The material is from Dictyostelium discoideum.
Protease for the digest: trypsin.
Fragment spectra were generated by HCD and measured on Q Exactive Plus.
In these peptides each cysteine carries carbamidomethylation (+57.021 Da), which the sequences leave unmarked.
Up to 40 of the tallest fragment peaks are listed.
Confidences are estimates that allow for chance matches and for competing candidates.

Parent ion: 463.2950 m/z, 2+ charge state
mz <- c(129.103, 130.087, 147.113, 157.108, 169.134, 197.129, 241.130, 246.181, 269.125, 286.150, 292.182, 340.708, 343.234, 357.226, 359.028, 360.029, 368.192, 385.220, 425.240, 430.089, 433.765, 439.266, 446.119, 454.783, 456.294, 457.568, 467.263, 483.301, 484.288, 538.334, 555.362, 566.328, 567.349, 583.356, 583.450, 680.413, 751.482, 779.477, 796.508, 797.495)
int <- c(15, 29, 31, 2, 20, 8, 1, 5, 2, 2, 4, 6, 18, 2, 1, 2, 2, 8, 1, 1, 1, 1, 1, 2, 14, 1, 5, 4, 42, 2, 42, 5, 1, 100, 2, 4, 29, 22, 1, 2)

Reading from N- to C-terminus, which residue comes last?
K (lysine).

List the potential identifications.
REVVVPVK
Confidence: confident

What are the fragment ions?
y(1)-H2O: 129.10
y(1)-NH3: 130.09
y(1): 147.11
internal-VP-CO: 169.13
internal-VP: 197.13
y(2): 246.18
b(2)-NH3: 269.13
b(2): 286.15
b(5)++: 292.18
b(6)++: 340.71
y(3): 343.23
a(3): 357.23
b(3)-NH3: 368.19
b(3): 385.22
parent-NH3++: 454.78
a(4): 456.29
b(4)-NH3: 467.26
b(4): 484.29
a(5): 555.36
b(5)-NH3: 566.33
b(5): 583.36
b(6): 680.41
a(7): 751.48
b(7): 779.48

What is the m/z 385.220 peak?
The peak at m/z 385.220 comes from b(3), that is, the first 3 residues (REV), charge 1+.

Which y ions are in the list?
y1, y2 and y3.

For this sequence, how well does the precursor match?
theoretical_mz=463.2951; error=-0.2 ppm.

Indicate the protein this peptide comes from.
Discoidin-1 subunit A (dscA-1, P02886), residues 180 to 187; number of other genes with the same peptide: 3.